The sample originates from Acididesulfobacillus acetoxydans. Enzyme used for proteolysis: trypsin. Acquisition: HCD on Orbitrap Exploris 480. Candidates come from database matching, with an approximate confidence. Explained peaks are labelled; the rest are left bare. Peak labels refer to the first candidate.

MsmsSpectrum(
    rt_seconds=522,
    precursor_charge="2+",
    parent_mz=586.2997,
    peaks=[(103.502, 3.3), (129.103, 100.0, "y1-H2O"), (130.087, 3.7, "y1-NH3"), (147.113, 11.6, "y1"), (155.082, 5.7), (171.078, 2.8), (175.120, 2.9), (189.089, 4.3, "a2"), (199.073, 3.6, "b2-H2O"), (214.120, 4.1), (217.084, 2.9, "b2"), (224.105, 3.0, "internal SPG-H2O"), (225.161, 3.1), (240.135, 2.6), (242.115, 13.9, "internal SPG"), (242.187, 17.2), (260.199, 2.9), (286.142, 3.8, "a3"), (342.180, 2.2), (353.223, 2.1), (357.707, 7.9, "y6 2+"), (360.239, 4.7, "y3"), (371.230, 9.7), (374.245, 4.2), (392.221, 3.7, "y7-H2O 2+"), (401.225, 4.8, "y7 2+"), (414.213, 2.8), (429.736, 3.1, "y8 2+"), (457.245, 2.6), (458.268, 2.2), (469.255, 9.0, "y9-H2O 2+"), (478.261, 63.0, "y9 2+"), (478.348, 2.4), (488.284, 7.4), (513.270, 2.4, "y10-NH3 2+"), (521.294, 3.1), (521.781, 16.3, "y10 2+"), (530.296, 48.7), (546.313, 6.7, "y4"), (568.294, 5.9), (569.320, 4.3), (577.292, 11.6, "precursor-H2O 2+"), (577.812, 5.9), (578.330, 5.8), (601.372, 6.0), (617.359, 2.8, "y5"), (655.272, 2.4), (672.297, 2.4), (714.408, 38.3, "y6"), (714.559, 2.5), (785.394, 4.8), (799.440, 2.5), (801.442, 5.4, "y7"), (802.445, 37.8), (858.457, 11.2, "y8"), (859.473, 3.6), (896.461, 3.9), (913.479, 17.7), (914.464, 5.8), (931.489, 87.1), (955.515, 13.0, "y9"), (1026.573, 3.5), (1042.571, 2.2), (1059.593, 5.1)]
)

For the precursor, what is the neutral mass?
Subtract 1.00728 from the m/z and multiply the result by 2: 1170.585 Da.

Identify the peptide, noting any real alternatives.
- ESPGSPAWGRK, probability 0.99
Likely co-fragmented peptide: LKESNLNNIK (2+, m/z 586.84): b2 242.187, y2 260.199, b3 371.230, y3 374.245, y4 488.284, y5 601.372, b7 799.440, y7 802.445, b8 913.479, y8 931.489, y9 1059.593